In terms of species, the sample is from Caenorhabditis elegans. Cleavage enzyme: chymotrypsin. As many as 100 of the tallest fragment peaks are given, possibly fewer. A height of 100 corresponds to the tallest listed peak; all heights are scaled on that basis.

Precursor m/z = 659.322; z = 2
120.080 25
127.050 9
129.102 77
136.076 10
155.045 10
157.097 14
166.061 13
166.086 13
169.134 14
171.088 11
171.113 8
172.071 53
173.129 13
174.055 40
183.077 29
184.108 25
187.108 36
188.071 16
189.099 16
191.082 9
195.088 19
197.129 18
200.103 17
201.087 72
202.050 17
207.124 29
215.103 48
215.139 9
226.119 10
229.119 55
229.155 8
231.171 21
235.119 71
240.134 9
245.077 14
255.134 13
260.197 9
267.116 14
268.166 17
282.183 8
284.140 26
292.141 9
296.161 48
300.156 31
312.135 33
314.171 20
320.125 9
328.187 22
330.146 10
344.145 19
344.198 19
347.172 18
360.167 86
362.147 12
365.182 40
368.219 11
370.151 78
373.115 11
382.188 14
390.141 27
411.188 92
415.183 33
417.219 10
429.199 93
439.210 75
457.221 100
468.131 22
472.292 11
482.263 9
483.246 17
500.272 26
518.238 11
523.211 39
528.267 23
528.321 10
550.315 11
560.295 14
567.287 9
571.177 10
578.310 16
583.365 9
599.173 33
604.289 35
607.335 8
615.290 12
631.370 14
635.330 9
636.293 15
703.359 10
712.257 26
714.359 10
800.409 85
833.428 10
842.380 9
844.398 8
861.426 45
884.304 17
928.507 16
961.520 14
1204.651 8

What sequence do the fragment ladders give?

The precursor ion (m/z 659.322, charge 2+) has a neutral mass of 1316.629 Da.

y ions: C-terminus first, starting mass water plus a proton (19.018):
y1 166.086: +147.068 = F
y3 360.167: +194.081 = a mass that would fit G + H
y4 457.221: +97.054 = P
y5 604.289: +147.068 = F
y6 703.359: +99.070 = V
y7 800.409: +97.050 = P
y8 928.507: +128.098 = K
From: last y ion; to: whole peptide (MH+); difference: 389.13 = a gap that this step does not resolve

Stepping through the b ions from the N-terminus, beginning from a proton (1.007):
b2 172.071: +171.064 = a mass that would fit G + N
b? 390.141: +218.070 = a mass that would fit A + M(+15.99), or M + S
b? 518.238: +128.097 = K
b? 615.290: +97.052 = P
b? 714.359: +99.069 = V
b? 861.426: +147.067 = F

The steps fix [gap 171.064][gap 218.070]KPVFP[gap 194.081]F, where a mass stands for residues that they leave open.

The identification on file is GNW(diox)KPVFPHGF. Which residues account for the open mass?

- GN: calculated 171.064, observed 171.064
- W(diox): calculated 218.069, observed 218.070
- HG: calculated 194.080, observed 194.081
Total: 1316.630 Da calculated, 1316.629 Da from the precursor.

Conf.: fairly confident, 90%
Peak assignments:
120.080 Imm-F
155.045 b(2)-NH3
166.086 y(1)
172.071 b(2)
292.141 int PHG
344.198 int PVF
360.167 y(3)
362.147 a(3)
373.115 b(3)-NH3
382.188 int FPH
390.141 b(3)
439.210 y(4)-H2O
457.221 y(4)
472.292 int KPVF
518.238 b(4)
578.310 int PVFPH
604.289 y(5)
615.290 b(5)
635.330 int PVFPHG
703.359 y(6)
714.359 b(6)
800.409 y(7)
833.428 a(7)
844.398 b(7)-NH3
861.426 b(7)
928.507 y(8)